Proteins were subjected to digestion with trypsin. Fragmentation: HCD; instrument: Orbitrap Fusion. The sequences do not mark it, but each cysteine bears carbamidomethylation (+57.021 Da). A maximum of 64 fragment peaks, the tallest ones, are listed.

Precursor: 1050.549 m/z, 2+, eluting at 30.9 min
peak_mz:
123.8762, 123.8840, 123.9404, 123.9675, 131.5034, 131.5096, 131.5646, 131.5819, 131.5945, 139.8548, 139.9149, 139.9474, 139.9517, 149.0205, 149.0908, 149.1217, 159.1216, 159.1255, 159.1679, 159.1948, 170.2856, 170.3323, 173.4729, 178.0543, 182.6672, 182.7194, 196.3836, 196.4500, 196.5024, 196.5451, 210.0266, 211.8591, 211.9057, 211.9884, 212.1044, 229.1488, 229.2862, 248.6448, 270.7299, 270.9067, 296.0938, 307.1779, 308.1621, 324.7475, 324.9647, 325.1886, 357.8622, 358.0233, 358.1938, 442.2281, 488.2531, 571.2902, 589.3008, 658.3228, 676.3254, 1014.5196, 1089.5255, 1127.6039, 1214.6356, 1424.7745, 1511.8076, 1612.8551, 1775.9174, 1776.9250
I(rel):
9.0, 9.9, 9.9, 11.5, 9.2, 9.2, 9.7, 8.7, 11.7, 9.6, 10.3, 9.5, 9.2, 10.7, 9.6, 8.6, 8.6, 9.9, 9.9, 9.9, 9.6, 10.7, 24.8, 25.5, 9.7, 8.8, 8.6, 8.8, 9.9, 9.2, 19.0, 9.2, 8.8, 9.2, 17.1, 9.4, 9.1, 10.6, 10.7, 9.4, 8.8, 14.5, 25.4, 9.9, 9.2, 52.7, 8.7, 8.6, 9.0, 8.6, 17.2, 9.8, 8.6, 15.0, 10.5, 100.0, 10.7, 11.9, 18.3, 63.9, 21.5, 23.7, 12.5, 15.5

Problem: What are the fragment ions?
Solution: y(9) 1014.5196, y(10) 1127.6039, y(11) 1214.6356, y(14) 1511.8076, y(15) 1612.8551, y(16) 1775.9174, b(2) 212.1044, b(3) 325.1886, b(4) 488.2531, b(5) 589.3008, b(14) 1424.7745, b(3)-H2O 307.1779, b(3)-NH3 308.1621, b(5)-H2O 571.2902, b(6)-H2O 658.3228, y(16) 13C 1776.9250

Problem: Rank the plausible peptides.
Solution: {"NPIYTSPLSLPGAIINNCR": "99%"}

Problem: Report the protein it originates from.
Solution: Glucose-1-phosphate adenylyltransferase (glgC, Q1PUT0, Kuenenia stuttgartiensis), residues 286 to 304.